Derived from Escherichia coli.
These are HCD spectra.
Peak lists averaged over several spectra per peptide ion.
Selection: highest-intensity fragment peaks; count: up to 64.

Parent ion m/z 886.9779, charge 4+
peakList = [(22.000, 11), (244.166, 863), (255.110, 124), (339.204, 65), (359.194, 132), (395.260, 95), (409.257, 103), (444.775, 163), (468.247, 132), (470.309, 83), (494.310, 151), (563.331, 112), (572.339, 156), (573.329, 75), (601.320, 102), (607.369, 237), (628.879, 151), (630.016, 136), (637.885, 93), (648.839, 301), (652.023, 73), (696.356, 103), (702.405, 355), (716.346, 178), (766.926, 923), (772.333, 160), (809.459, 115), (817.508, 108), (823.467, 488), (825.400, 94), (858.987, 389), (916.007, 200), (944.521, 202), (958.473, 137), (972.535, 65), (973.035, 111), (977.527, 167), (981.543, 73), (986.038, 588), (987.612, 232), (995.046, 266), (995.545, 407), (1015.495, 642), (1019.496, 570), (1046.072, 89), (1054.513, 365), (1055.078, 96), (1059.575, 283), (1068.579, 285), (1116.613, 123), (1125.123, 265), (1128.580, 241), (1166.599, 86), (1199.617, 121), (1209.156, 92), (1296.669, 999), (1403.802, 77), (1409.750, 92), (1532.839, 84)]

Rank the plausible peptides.
SLLRHPLAVSSLEELANGTFLPAIGEIDELDPK
Confidence in the match: 99%

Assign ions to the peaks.
y2 at 244.166 | y3 at 359.194 | y5 at 601.320 | y6 at 716.346 | y8 at 958.473 | y9 at 1015.495 | y10 at 1128.580 | y11 at 1199.617 | y12 at 1296.669 | y12 2+ at 648.839 | y13 at 1409.750 | b4 at 470.309 | b5 at 607.369 | b7 at 817.508 | b7 2+ at 409.257 | b8 2+ at 444.775 | b9 at 987.612 | b9 2+ at 494.310 | b12 2+ at 637.885 | b13 at 1403.802 | b13 2+ at 702.405 | b14 at 1532.839 | b14 2+ at 766.926 | b15 2+ at 823.467 | b16 2+ at 858.987 | b17 2+ at 916.007 | b18 2+ at 944.521 | b18 3+ at 630.016 | b19 2+ at 995.046 | b20 2+ at 1068.579 | b21 2+ at 1125.123 | b23 2+ at 1209.156 | b11-H2O 2+ at 572.339 | b12-H2O 2+ at 628.879 | b19-H2O 2+ at 986.038 | b20-H2O 2+ at 1059.575 | b21-NH3 2+ at 1116.613 | int PAIG at 339.204 | int LPAI at 395.260 | int PAIGE at 468.247 | b19 2+ isotope at 995.545

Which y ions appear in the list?
y2, y3, y5, y6, y8, y9, y10, y11, y12 and y13.

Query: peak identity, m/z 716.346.
m/z 716.346 is labelled y6, which refers to the last 6 residues (DELDPK), charge 1+.

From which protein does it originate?
2-oxoglutarate dehydrogenase E1 component (sucA, P0AFG3), residues 780 to 812.